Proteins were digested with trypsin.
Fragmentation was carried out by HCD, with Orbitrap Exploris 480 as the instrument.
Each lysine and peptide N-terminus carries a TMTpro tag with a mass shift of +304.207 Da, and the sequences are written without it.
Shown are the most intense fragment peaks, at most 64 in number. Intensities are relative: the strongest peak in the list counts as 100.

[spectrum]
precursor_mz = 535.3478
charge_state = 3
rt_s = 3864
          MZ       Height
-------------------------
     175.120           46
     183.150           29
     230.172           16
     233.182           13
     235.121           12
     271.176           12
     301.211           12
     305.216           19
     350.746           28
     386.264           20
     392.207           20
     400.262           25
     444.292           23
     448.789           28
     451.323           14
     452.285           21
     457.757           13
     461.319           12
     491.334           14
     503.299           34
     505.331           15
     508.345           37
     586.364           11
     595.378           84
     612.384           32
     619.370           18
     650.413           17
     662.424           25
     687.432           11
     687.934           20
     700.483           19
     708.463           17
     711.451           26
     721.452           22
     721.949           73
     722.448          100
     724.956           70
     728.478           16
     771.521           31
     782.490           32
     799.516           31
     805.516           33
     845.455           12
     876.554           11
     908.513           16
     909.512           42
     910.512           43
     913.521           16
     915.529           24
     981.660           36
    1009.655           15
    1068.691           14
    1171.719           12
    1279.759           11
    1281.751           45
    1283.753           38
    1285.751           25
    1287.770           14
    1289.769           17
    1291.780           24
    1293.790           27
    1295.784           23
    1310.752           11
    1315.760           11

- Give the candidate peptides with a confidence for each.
  1) RPAVAPLSGK: 99%

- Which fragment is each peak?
  y3 (595.378) | y2 (508.345) | a7 (981.660) | y5 (805.516) | b3-NH3 (612.384) | b5-NH3 (782.490) | b5 (799.516) | a5 (771.521) | b6++ (448.789) | b4-NH3 (711.451) | b5++ (400.262) | tag ion (305.216) | a4 (700.483) | y4 (708.463) | b4 (728.478) | b7 (1009.655) | b7++ (505.331) | y1 (451.323) | b1 (461.319) | b2-NH3++ (271.176) | y6 (876.554)

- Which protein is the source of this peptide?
  [F-actin]-monooxygenase MICAL3 (Mical3, Q8CJ19), residues 830 to 839.

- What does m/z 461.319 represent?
  The peak at m/z 461.319 belongs to b1, i.e. the first residue (R), charge 1+.